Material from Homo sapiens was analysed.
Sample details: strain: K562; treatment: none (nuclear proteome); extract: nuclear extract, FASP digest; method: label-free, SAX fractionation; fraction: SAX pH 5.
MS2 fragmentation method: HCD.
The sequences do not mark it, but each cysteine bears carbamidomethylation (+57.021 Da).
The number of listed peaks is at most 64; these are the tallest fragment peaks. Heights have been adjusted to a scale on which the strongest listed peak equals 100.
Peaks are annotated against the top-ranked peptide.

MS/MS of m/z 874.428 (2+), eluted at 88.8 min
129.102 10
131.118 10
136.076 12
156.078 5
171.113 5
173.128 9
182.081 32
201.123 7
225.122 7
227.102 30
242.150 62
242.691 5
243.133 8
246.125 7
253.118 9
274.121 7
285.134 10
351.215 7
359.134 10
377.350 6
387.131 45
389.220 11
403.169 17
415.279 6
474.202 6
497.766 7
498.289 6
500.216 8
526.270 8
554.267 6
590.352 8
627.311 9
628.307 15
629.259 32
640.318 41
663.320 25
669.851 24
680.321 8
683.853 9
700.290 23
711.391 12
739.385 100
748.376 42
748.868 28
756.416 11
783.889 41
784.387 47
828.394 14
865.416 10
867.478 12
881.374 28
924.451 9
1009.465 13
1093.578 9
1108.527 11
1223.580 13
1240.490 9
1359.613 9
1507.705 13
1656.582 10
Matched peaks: {"y(1) +Y": 182.081, "y(2) +A": 253.118, "y(7)": 881.374, "y(8) +K": 1009.465, "y(9) +V": 1108.527, "y(11) +HN": 1359.613, "y(11)^2": 680.321, "b(2) +LQ": 242.150, "b(3) +F": 389.220, "b(4) +H": 526.270, "b(5) +N": 640.318, "b(6) +V": 739.385, "b(7) +K": 867.478, "b(9) +PE": 1093.578, "b(10)^2 +C": 627.311, "b(11)^2 +L": 683.853, "b(12)^2 +E": 748.376, "b(13)^2 +A": 783.889, "b(2)-NH3": 225.122, "a(6)": 711.391, "precursor-H2O^2": 865.416, "int(PE)": 227.102, "int(LE)": 243.133, "int(CL-CO)": 246.125, "int(CL)": 274.121, "int(FH)": 285.134, "int(PEC)": 387.131, "int(CLEA)": 474.202, "int(PECL)": 500.216, "int(PECLE)": 629.259, "imm Y": 136.076, "b(13)^2 iso1": 784.387}
Leading candidate: LQFHNVKPECLEAY
Chance of being right: 0.99
PTMs: only the fixed ones
Elemental formula: C79H118N20O23S
Monoisotopic mass: 1746.8399 Da
Bond coverage: 11 of 13
Protein match: Protein NipSnap homolog 2 (NIPSNAP2, O75323)
Residues: 76-89
Measured neutral mass: 1746.841 Da